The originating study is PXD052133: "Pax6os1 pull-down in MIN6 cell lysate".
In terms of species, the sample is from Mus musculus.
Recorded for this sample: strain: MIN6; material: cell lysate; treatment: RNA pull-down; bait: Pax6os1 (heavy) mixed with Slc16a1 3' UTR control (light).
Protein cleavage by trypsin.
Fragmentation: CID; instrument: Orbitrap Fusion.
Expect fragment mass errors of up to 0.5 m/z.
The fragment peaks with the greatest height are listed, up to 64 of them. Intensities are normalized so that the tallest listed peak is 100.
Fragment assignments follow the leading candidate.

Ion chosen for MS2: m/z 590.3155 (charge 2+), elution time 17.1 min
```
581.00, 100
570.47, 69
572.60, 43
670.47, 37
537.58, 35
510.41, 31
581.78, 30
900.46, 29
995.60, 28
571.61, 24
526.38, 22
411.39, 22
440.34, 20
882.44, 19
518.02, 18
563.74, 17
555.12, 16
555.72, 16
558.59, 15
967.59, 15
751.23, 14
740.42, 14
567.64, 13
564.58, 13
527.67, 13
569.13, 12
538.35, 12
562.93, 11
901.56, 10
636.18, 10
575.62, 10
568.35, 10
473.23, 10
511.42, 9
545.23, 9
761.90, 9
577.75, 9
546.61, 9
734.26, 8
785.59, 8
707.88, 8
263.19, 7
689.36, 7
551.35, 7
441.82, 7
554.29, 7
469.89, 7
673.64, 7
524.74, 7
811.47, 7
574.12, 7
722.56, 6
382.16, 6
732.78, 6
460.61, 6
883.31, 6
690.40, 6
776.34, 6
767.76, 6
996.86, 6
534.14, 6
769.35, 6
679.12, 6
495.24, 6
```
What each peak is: 440.34 [y(4)+], 670.47 [y(6)+], 785.59 [y(7)+], 900.46 [y(8)+], 510.41 [b(4)+], 740.42 [b(6)+], 811.47 [b(7)+], 882.44 [b(8)+], 995.60 [b(9)+], 551.35 [y(5)-H2O+], 263.19 [b(2)-NH3+], 967.59 [a(9)+], 581.00 [precursor-H2O++], 511.42 [b(4)+ isotope], 883.31 [b(8)+ isotope], 901.56 [y(8)+ isotope]
Likeliest peptide: LR[+10.0083]DDTEAAIR[+10.0083]
Probability correct: 0.99
Modifications: a heavy SILAC label on R2 and a heavy SILAC label on R10 | Theoretical neutral mass: 1178.6158 Da | Share of listed intensity explained: 36% | Bond coverage: 7 of 9 | Species: Mus musculus